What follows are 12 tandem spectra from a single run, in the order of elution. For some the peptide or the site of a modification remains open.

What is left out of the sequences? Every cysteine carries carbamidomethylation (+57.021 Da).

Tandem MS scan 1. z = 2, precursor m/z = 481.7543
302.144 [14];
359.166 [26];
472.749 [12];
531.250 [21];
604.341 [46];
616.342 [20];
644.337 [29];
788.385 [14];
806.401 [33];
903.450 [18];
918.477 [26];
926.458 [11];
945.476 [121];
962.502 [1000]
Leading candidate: RSDTALSGR 0.90
Calculated monoisotopic mass: 961.4941 Da; Precursor mass error: -0.1 ppm; Residues the ladder does not order: S2-D3, T4-A5, S7-G8
What each peak is:
- 302.14: y3-NH3
- 359.17: b3
- 472.75: precursor-H2O++
- 531.25: b5
- 604.34: y6
- 616.34: a6
- 644.34: b6
- 788.39: b8
- 806.40: y8
- 962.50: precursor

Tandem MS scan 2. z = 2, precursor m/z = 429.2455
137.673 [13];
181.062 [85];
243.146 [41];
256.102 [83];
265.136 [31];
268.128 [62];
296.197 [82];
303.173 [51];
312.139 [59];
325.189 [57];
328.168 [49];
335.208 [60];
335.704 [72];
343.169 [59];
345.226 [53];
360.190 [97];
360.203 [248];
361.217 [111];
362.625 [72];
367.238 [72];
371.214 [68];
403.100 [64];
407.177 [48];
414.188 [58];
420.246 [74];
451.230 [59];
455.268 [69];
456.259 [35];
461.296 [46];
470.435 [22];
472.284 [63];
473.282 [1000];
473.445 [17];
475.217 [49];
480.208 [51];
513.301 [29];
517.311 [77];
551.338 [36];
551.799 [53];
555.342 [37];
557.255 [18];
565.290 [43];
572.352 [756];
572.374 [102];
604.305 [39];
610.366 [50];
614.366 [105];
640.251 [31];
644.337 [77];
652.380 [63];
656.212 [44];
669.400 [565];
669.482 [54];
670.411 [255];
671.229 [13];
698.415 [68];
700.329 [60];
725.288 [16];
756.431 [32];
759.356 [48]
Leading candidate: TSPVIGAGR 0.99
Calculated monoisotopic mass: 856.4767 Da; Precursor mass error: -0.3 ppm; Residues the ladder does not order: A7-R9
What each peak is:
- 268.13: b3-H2O
- 303.17: y3
- 335.21: y7++
- 343.17: y4-NH3
- 360.20: y4
- 420.25: precursor-H2O++
- 456.26: y5-NH3
- 473.28: y5
- 572.35: y6
- 652.38: y7-NH3
- 669.40: y7
- 756.43: y8

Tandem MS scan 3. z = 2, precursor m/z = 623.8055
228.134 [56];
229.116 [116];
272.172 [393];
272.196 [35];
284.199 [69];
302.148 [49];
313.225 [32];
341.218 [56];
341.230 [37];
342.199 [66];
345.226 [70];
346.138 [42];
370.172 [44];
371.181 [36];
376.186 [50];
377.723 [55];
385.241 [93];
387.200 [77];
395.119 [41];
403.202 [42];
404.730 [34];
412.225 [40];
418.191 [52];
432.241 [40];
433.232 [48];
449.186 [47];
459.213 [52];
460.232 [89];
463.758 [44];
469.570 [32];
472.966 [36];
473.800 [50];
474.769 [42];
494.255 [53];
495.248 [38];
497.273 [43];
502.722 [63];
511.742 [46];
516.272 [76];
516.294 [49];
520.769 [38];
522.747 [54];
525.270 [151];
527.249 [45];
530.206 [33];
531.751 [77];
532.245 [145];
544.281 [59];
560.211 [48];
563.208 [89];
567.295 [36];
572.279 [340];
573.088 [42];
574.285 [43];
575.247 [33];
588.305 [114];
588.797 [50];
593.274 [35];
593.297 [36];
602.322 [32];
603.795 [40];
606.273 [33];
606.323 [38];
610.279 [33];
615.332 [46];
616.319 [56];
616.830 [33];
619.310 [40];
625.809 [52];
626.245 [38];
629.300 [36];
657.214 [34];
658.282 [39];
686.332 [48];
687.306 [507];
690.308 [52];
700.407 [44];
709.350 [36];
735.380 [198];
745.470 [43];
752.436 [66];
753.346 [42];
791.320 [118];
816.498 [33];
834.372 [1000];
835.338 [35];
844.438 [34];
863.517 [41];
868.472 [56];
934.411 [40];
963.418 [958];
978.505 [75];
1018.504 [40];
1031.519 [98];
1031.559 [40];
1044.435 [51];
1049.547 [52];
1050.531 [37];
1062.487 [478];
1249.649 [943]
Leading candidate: IDALGGADFPDR 0.70
What each peak is:
- 229.12: b2
- 370.17: y3-NH3
- 387.20: y3
- 834.37: y8
- 1018.50: y10

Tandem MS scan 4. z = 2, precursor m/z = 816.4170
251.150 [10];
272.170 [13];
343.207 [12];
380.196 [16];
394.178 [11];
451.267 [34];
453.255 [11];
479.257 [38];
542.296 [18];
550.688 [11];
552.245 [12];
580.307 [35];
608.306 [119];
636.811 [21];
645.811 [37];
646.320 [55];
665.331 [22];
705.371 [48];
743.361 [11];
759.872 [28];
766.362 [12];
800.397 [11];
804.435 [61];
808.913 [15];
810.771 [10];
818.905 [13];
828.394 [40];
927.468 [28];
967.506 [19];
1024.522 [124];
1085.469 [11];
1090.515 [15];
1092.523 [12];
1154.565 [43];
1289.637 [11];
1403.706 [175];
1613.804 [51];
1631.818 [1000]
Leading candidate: IDLHEGYVYAQAPR 0.99
Calculated monoisotopic mass: 1630.8104 Da; Precursor mass error: +5.6 ppm; Residues the ladder does not order: A10-Q11, P13-R14
What each peak is:
- 272.17: y2
- 343.21: y3
- 380.20: internal-LHE
- 451.27: a4
- 453.26: y4-H2O
- 479.26: b4
- 542.30: y5
- 580.31: a5
- 608.31: b5
- 636.81: y11-H2O++
- 645.81: y11++
- 665.33: b6
- 705.37: y6
- 759.87: y13++
- 800.40: a7
- 804.44: y7
- 828.39: b7
- 927.47: b8
- 967.51: y8
- 1024.52: y9
- 1090.52: b9
- 1289.64: b11
- 1403.71: y12
- 1631.82: precursor

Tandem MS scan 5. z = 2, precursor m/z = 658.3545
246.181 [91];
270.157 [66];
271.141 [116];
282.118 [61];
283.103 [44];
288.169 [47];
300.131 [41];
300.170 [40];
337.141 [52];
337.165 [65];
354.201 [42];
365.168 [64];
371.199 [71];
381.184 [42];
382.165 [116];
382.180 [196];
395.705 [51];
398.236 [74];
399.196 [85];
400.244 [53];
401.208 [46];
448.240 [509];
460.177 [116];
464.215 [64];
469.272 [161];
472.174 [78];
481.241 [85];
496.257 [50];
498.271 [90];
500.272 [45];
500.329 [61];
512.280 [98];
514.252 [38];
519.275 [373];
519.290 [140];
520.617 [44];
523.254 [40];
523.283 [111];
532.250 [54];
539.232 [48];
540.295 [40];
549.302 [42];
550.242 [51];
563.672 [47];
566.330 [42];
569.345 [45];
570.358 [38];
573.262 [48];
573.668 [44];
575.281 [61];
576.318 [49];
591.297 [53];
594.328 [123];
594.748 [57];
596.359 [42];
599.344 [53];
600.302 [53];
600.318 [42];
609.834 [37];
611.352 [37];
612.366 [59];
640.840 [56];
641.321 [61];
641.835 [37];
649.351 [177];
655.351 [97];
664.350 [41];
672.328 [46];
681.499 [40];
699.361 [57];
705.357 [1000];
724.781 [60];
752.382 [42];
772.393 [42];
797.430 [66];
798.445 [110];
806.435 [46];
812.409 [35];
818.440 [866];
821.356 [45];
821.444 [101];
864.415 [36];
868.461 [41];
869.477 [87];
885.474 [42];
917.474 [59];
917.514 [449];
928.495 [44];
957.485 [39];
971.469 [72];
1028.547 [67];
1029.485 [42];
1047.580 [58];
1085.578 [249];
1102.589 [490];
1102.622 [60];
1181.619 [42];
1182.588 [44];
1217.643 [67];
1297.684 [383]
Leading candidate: VNGQVIWASDVK 0.99
Calculated monoisotopic mass: 1314.6932 Da; Precursor mass error: +0.9 ppm; Residues the ladder does not order: V1-N2, S9-D10, V11-K12
What each peak is:
- 246.18: y2
- 271.14: b3
- 300.13: internal-NGQ
- 300.17: internal-IW
- 381.18: b4-H2O
- 382.17: b4-NH3
- 398.24: internal-GQVI
- 399.20: b4
- 401.21: y7-NH3++
- 448.24: y4
- 481.24: b5-NH3
- 498.27: b5
- 519.28: y5
- 523.28: y9++
- 594.33: b6-NH3
- 600.30: y11-NH3++
- 611.35: b6
- 649.35: precursor-H2O++
- 705.36: y6
- 797.43: b7
- 818.44: y7
- 868.46: b8
- 917.51: y8
- 1028.55: y9-NH3
- 1085.58: y10-NH3
- 1102.59: y10

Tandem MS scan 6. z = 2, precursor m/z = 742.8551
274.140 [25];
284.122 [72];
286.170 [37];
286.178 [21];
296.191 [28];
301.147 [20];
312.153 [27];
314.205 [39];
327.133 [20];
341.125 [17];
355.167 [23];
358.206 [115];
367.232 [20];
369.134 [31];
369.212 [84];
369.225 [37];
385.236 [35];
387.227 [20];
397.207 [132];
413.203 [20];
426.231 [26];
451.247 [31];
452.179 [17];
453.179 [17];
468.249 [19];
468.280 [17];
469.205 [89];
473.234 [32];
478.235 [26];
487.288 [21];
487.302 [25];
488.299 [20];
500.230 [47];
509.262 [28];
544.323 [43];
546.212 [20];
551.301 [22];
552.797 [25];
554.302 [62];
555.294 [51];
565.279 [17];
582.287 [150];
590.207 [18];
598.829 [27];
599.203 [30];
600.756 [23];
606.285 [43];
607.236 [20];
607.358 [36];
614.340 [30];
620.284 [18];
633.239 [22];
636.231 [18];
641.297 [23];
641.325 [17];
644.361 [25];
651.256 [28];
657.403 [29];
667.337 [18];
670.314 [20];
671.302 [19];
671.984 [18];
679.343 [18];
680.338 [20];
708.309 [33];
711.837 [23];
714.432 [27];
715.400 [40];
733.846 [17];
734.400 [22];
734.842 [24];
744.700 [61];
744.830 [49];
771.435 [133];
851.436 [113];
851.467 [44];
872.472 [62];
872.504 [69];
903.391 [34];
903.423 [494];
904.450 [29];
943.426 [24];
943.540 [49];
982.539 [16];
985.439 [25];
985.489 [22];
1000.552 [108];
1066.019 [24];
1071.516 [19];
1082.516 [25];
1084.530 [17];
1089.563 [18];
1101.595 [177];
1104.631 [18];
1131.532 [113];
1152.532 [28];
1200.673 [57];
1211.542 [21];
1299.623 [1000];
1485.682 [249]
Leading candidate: NAPADIPDAFDPNK 0.99
Calculated monoisotopic mass: 1483.6943 Da; Precursor mass error: +0.9 ppm; Residues the ladder does not order: N1-A2, P3-A4, D8-F10, P12-K14
What each peak is:
- 284.12: internal-PAD
- 358.21: y3
- 397.21: internal-PADI
- 452.18: b5-NH3
- 469.21: b5
- 473.23: y4
- 582.29: b6
- 679.34: b7
- 733.85: precursor-H2O++
- 903.42: y8
- 1131.53: y10
- 1299.62: y12
Further peaks fit a co-eluting peptide: TALVTGATGGIGGAIAR, charge 2, m/z 743.42; its peaks: b3 286.18, y5 487.30, y6 544.32, y7 657.40, y8 714.43, b8 715.40, y12 1000.55, y13 1101.60, y14 1200.67

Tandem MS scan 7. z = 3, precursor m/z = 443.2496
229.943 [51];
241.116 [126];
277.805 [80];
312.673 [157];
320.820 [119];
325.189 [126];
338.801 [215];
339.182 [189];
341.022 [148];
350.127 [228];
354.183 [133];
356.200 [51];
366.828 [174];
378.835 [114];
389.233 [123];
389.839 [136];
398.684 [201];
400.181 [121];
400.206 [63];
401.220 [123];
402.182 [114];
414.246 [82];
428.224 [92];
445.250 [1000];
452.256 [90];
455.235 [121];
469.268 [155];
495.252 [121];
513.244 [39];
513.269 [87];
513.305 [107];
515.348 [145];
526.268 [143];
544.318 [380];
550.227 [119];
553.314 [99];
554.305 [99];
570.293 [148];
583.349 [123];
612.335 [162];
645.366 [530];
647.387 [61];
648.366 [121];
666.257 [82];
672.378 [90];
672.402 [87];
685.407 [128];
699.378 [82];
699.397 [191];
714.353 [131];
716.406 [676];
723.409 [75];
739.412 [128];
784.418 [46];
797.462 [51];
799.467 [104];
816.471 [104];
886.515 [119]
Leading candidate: AAIDAAVATVAQAR 0.90
Calculated monoisotopic mass: 1326.7256 Da; Precursor mass error: +1.1 ppm; Residues the ladder does not order: A1-A5, A11-R14
What each peak is:
- 428.22: y4-NH3
- 445.25: y4
- 495.25: b6-H2O
- 513.27: b6
- 544.32: y5
- 612.34: b7
- 645.37: y6
- 699.38: y7-NH3
- 716.41: y7
- 784.42: b9
- 797.46: y8-H2O
- 886.52: y9

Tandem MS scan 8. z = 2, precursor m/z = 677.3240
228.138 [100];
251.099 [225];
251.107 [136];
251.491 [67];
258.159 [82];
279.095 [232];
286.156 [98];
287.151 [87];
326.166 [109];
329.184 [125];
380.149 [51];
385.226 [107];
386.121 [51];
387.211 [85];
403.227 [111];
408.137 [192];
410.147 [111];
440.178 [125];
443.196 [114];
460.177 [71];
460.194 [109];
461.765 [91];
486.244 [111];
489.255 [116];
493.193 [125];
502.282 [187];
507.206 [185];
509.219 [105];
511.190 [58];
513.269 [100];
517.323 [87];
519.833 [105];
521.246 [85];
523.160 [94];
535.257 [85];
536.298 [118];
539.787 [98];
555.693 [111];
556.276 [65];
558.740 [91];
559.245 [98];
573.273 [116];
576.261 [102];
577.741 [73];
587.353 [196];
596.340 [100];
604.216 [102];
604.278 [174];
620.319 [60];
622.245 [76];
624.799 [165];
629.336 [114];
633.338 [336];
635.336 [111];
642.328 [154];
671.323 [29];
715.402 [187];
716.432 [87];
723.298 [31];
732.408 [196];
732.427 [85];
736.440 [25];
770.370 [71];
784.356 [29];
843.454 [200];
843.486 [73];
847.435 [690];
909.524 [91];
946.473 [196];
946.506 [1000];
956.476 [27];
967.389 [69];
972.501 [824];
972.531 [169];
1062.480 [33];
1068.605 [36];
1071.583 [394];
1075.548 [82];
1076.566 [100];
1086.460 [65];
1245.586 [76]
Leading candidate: DYEVDVMNLQK 0.99
Calculated monoisotopic mass: 1352.6282 Da; Precursor mass error: +3.9 ppm; Residues the ladder does not order: D1-Y2, M7-K11
What each peak is:
- 251.10: a2
- 279.10: b2
- 380.15: a3
- 408.14: b3
- 507.21: b4
- 604.22: b5-H2O
- 622.25: b5
- 633.34: y5
- 732.41: y6
- 847.44: y7
- 946.51: y8
- 1075.55: y9

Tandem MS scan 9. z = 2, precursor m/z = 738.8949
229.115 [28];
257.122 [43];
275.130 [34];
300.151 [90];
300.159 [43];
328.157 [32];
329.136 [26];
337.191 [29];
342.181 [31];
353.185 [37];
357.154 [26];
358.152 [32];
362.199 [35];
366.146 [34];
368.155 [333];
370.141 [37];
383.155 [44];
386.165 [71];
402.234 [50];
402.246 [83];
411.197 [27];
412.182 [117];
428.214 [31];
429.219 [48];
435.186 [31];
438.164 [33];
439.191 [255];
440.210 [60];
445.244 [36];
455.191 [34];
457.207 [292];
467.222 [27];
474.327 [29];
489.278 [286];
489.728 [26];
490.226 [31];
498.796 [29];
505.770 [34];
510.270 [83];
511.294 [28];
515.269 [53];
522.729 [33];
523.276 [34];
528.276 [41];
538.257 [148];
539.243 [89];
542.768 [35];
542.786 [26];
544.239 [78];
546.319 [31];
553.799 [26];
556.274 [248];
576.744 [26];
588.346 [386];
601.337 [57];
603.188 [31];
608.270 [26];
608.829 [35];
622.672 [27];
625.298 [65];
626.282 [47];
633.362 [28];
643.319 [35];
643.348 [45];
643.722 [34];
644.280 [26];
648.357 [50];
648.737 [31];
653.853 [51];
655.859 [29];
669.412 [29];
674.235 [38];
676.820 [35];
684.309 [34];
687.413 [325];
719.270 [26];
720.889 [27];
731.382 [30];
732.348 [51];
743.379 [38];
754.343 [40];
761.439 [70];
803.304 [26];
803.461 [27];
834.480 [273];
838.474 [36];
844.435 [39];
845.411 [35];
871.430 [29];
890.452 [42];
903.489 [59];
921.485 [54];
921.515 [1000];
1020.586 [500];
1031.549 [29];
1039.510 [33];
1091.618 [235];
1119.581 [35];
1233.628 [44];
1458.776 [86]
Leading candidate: EAGQAVSFVVSQVR 0.99
Calculated monoisotopic mass: 1475.7732 Da; Precursor mass error: +1.4 ppm; Residues the ladder does not order: E1-Q4, Q12-R14
What each peak is:
- 257.12: internal-AGQ
- 368.16: b4-H2O
- 386.17: b4
- 402.25: y3
- 439.19: b5-H2O
- 457.21: b5
- 489.28: y4
- 528.28: a6
- 538.26: b6-H2O
- 539.24: b6-NH3
- 546.32: y10++
- 556.27: b6
- 588.35: y5
- 601.34: y11-H2O++
- 625.30: b7-H2O
- 626.28: b7-NH3
- 669.41: y6-H2O
- 687.41: y6
- 834.48: y7
- 871.43: b9-H2O
- 903.49: y8-H2O
- 921.52: y8
- 1020.59: y9
- 1091.62: y10

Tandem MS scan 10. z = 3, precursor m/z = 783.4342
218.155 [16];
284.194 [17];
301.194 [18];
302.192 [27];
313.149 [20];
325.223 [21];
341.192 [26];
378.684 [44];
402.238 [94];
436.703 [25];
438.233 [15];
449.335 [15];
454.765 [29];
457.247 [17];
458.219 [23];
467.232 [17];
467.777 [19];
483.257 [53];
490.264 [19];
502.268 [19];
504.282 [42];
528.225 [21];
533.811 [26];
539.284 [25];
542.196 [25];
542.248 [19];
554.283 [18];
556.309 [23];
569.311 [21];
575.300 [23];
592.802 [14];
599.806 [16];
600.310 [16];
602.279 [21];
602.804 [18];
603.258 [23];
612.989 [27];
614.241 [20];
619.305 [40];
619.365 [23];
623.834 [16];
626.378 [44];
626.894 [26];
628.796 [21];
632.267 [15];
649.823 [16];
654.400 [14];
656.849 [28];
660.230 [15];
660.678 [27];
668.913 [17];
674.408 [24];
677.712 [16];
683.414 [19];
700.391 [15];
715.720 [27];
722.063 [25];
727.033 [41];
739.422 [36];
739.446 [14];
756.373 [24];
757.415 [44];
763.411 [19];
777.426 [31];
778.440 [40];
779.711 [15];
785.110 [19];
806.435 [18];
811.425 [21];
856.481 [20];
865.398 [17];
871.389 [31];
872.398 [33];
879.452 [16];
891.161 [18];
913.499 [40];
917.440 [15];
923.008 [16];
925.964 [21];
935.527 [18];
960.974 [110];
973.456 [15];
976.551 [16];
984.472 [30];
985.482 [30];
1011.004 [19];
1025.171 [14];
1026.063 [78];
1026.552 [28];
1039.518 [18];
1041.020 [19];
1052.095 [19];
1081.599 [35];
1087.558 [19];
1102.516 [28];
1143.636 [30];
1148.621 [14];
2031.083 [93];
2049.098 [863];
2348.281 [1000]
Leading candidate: SVIPVKDQLGLTLLDHDETVR 0.99
Calculated monoisotopic mass: 2347.2747 Da; Precursor mass error: +2.6 ppm; Residues the ladder does not order: S1-V2, P4-D7, Q8-L11, E18-R21
What each peak is:
- 325.22: internal-PVK
- 378.68: y6++
- 504.28: y4
- 599.81: y10++
- 600.31: y10++ 13C
- 602.28: y5-NH3
- 619.31: y5
- 626.38: b12++
- 674.41: b13-NH3++
- 739.45: b7
- 756.37: y6
- 777.43: precursor-H2O+++
- 856.48: b16-H2O++
- 871.39: y7
- 872.40: y7 13C
- 923.01: b17++
- 984.47: y8
- 985.48: y8 13C
- 1081.60: y19++
- 2031.08: y18-H2O
- 2049.10: y18
- 2348.28: precursor
Further peaks fit a co-eluting peptide: TATGVAATQDGMVAYGVGGALFHR, charge 3, m/z 784.06; its peaks: y6 700.39, y7 757.42, y9 913.50, b11 973.46

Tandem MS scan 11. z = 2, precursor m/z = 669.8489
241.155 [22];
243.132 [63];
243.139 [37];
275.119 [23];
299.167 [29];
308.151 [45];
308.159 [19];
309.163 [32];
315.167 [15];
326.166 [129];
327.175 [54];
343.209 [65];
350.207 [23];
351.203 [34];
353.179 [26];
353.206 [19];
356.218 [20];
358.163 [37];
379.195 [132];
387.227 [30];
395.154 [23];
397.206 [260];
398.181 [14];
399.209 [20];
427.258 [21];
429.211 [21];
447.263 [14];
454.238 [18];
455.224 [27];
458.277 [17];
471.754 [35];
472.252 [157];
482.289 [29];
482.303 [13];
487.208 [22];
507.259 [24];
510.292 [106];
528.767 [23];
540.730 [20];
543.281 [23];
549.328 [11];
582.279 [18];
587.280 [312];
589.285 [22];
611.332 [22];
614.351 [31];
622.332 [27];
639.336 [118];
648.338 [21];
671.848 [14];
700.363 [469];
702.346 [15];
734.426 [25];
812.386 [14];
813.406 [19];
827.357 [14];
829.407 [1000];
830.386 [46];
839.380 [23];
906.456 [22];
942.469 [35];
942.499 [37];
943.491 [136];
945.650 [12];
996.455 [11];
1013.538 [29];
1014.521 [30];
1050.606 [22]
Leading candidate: [Gln->pyro-Glu]-QLTALEIDEPAR 0.99
Calculated monoisotopic mass: 1337.6827 Da; Precursor mass error: +0.4 ppm; Residues the ladder does not order: Q1-T3, P10-R12
What each peak is:
- 308.16: b3-H2O
- 326.17: b3
- 343.21: y3
- 356.22: internal-LEI
- 358.16: internal-EID
- 379.20: b4-H2O
- 397.21: b4
- 427.26: internal-ALEI
- 454.24: y4-H2O
- 455.22: y4-NH3
- 471.75: y8++
- 472.25: y4
- 507.26: y9++
- 510.29: b5
- 587.28: y5
- 639.34: b6
- 700.36: y6
- 812.39: y7-NH3
- 829.41: y7
- 942.50: y8
- 1013.54: y9

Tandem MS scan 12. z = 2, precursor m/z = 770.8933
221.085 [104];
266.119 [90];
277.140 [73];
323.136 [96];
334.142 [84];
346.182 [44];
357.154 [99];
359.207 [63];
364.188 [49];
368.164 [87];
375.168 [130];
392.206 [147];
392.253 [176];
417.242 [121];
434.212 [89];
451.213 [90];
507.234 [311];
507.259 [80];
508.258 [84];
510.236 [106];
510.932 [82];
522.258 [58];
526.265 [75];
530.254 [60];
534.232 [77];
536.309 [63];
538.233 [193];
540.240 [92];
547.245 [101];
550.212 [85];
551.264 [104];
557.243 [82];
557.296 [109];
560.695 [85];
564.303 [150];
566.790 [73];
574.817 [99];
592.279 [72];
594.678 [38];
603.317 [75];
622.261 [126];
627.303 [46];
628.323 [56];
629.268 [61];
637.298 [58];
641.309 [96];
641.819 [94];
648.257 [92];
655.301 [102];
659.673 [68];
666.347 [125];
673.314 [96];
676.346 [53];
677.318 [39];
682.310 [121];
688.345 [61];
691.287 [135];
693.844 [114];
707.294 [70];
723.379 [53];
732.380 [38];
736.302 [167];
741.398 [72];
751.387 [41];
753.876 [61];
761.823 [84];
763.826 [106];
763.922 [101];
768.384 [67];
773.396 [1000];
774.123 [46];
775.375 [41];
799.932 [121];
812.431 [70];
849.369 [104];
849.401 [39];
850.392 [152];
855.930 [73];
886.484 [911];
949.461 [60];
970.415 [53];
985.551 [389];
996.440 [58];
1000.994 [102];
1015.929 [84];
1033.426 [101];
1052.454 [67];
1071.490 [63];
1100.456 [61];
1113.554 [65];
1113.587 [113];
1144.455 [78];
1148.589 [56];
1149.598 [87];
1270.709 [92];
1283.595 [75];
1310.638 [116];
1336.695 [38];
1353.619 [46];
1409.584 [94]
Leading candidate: GFSTYVLPQMLER 0.99
Calculated monoisotopic mass: 1539.7755 Da; Precursor mass error: -2.3 ppm; Residues the ladder does not order: G1-F2, S3-T4, Q9-M10, L11-R13
What each peak is:
- 364.19: internal-TYV
- 375.17: b4-H2O
- 417.24: y3
- 538.23: b5-H2O
- 574.82: y9++
- 637.30: b6-H2O
- 655.30: b6
- 676.35: y5
- 768.38: b7
- 773.40: y6
- 886.48: y7
- 985.55: y8
- 1336.70: y11

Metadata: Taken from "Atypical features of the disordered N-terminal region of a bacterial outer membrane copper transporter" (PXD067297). Species of origin: Caulobacter vibrioides NA1000. Proteolytic enzyme: trypsin. Analysis was carried out on timsTOF Pro.